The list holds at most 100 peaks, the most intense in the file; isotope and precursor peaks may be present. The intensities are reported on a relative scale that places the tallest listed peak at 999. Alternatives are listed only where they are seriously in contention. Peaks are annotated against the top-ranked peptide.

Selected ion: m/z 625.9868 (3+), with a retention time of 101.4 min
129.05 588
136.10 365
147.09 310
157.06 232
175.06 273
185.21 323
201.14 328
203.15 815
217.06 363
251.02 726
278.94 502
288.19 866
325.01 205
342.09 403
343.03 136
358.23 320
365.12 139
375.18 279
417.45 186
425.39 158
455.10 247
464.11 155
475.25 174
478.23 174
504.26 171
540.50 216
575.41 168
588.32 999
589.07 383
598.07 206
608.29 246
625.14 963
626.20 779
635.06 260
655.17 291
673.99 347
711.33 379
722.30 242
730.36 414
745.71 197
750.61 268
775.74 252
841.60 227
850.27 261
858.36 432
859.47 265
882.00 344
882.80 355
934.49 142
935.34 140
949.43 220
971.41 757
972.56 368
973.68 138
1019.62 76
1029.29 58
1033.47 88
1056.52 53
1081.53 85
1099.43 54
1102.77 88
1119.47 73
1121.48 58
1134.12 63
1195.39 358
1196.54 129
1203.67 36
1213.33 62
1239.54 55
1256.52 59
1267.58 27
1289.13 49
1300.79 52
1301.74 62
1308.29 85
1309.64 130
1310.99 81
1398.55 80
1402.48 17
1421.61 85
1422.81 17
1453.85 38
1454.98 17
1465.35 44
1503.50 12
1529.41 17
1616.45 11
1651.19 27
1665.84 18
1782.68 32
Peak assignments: y1-H2O at 129.05; y1 at 147.09; y3 at 365.12; b4 at 455.10; y4 or b8(2+) at 464.11; y8(2+) at 475.25; y5-H2O at 575.41; y15(3+) at 588.32; y10(2+) at 598.07; y11(2+) at 655.17; y12(2+) at 711.33; y6 at 722.30; y13(2+) at 775.74; y7 at 850.27; y15(2+) at 882.00; y8 at 949.43; y10 at 1195.39; y10 iso1 at 1196.54; y12 at 1421.61; y12 iso1 at 1422.81; y14 at 1665.84
Peptide candidates:
  IPDEIIDMVKEEVMSK (prob. 0.99)
Modifications: none
Bond coverage: 11 of 15
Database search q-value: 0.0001
Precursor neutral mass: 1874.939 Da
Order not fixed by the main ion series: D7-M8, E11-V13, M14-S15

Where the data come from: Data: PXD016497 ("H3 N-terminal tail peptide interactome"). Organism: Xenopus laevis. Streptavidin beads carrying biotinylated H3.3 tail peptides incubated with interphase or mitotic egg extracts, washed, on-bead trypsin/LysC digestion, C18 StageTip desalting; RSLCnano nanoLC coupled to an Orbitrap Fusion Tribrid; Sequest HF search (Proteome Discoverer). Experimental condition: material: egg extract; extract: biotinylated H3.3 N-terminal tail peptide pull-down, streptavidin beads. For digestion, trypsin was used. Peptide fragmentation: HCD. Expect fragment mass errors of up to 0.5 m/z.